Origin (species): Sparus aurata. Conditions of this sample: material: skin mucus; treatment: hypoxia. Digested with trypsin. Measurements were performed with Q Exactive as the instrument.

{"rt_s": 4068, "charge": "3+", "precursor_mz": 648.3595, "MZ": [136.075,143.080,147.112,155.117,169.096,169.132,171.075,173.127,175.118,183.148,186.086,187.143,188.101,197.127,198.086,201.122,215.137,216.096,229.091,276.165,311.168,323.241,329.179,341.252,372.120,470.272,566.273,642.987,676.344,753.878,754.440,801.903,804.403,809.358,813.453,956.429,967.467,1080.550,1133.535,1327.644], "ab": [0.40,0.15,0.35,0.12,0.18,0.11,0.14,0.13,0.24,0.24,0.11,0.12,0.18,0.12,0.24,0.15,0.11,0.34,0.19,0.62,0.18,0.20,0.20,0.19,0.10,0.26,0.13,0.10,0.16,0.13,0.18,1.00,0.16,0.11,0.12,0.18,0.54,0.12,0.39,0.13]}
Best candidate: KLVPPFKPQVTSETDTR (0.90)
PTMs: none
Mass error: +2.2 ppm
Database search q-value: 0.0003
Observed mass: 1942.057 Da
Explained peaks: y1 175.118; y2 276.165; y7 809.358; y10 1133.535; y14++ 801.903; b3 341.252; b3-H2O 323.241; internal-QVT-H2O 311.168; internal-QVT 329.179; internal-PPFK 470.272